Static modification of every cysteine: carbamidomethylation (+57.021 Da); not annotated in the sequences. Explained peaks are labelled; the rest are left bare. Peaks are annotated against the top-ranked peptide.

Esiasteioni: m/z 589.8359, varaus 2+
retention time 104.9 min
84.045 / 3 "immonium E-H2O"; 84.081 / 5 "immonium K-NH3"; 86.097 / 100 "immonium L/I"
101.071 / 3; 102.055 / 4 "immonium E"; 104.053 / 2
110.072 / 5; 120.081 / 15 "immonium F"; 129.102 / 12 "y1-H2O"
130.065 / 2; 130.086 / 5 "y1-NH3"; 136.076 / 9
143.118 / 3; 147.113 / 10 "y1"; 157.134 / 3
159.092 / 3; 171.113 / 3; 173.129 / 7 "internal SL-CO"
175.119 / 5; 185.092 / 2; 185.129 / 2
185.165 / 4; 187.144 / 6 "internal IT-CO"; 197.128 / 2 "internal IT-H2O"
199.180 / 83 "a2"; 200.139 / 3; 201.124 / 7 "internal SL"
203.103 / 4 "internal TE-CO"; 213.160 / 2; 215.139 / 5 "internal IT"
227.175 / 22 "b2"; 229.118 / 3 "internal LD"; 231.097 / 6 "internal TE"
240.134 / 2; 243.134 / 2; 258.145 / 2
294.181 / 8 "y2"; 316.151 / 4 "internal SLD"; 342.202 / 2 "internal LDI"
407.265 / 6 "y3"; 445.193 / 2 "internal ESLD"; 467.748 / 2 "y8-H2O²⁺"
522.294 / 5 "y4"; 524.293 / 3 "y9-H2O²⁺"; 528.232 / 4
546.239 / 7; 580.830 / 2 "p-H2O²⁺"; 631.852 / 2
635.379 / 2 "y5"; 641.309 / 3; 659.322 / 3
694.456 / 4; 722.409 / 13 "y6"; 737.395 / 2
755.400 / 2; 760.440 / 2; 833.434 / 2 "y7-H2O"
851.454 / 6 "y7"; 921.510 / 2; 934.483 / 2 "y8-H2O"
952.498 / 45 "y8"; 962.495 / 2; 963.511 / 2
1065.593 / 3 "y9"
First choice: LITESLDIFK
How sure: secure
Runners-up: none found
PTMs: none
Observed mass: 1177.657 Da

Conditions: The enzyme used for digestion was trypsin.